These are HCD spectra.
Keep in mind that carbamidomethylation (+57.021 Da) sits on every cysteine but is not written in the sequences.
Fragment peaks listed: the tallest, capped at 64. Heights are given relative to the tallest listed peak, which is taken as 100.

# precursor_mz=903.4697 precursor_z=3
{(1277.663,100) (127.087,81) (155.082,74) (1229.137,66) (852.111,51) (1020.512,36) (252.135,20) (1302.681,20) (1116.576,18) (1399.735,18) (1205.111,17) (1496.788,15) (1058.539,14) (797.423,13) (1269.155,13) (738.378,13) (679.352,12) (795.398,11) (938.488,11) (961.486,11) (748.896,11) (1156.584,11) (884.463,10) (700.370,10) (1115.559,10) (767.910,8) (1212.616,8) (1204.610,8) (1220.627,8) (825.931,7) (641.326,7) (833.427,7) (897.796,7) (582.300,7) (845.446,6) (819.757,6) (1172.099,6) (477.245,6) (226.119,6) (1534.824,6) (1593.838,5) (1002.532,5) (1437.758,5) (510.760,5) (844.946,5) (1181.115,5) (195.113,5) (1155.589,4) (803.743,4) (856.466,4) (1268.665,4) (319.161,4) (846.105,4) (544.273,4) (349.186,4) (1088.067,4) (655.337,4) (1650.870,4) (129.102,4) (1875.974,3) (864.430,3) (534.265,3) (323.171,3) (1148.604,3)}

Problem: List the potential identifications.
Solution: GPPPQGGNKPQGPPPPGKPQGPPPQGDK
Conf.: 0.99

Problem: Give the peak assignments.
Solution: 319.161 (y3) | 544.273 (y5) | 641.326 (y6) | 738.378 (y7) | 795.398 (y8) | 1020.512 (y10) | 510.760 (y10++) | 1148.604 (y11) | 1302.681 (y13) | 1399.735 (y14) | 700.370 (y14++) | 1496.788 (y15) | 748.896 (y15++) | 1593.838 (y16) | 797.423 (y16++) | 1650.870 (y17) | 825.931 (y17++) | 1875.974 (y19) | 938.488 (y19++) | 1002.532 (y20++) | 1088.067 (y22++) | 1116.576 (y23++) | 1229.137 (y25++) | 819.757 (y25+++) | 1277.663 (y26++) | 852.111 (y26+++) | 155.082 (b2) | 252.135 (b3) | 349.186 (b4) | 477.245 (b5) | 534.265 (b6) | 833.427 (b9) | 1058.539 (b11) | 1115.559 (b12) | 1212.616 (b13) | 655.337 (b14++) | 844.946 (b18++) | 129.102 (y1-H2O) | 1172.099 (y24-NH3++) | 1220.627 (y25-NH3++) | 1268.665 (y26-H2O++) | 1269.155 (y26-NH3++) | 884.463 (b19-H2O++) | 127.087 (a2) | 897.796 (precursor-NH3+++) | 195.113 (internal PP) | 226.119 (internal PQ) | 323.171 (internal PPQ) | 582.300 (internal PQGGNK) | 845.446 (b18++ 13C)